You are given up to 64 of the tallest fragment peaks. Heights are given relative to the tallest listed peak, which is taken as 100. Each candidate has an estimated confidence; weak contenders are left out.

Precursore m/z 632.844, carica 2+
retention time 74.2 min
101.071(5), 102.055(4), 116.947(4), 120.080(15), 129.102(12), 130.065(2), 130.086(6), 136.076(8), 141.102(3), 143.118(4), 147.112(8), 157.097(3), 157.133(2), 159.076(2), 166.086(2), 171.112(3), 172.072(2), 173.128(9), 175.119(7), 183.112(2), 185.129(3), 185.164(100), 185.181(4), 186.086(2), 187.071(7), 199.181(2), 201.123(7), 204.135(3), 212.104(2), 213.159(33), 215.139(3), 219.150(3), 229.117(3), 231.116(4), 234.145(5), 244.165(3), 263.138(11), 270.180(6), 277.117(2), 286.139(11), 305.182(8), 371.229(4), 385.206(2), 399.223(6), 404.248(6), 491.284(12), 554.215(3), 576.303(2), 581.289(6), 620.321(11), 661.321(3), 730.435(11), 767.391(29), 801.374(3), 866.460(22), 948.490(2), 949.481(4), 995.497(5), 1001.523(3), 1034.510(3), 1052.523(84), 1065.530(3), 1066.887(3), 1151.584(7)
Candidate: LVGEVFESVASK
ID confidence: 0.99
PTMs: none
Molecular formula: C57H93N13O19
Explained intensity: 77%
Bond coverage: 11 of 11
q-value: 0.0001
Precursor neutral mass: 1263.673 Da
Residues whose order the peaks leave open: none
Peak assignments:
185.164 → a2
1052.523 → y10
213.159 → b2
767.391 → y7
866.460 → y8
120.080 → immonium F
129.102 → y1-H2O
491.284 → y5
286.139 → int. VGE
620.321 → y6
305.182 → y3
147.112 → y1
1151.584 → y11
201.123 → int. EV-CO
187.071 → int. GE
399.223 → b4
404.248 → y4
130.086 → y1-NH3
270.180 → b3
234.145 → y2
995.497 → y9
102.055 → immonium E
371.229 → a4
143.118 → int. VA-CO
1034.510 → y10-H2O
157.097 → int. VG
171.112 → int. VA
229.117 → int. EV
277.117 → int. FE
385.206 → int. VGEV
159.076 → int. AS
576.303 → y11²⁺

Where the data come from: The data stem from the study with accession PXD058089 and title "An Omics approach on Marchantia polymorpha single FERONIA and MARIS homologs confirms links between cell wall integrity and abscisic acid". The sample derives from Marchantia polymorpha. Recorded for this sample: run type: fraction series; material: thallus with rhizoids; pooled conditions: Tak-1, Tak-2, Mpfer-1, Mpmri-1; extract: strong cation exchange fractionation; fraction: SCX fraction 6. For digestion, trypsin was used. Spectra were recorded on Q Exactive Plus using HCD fragmentation.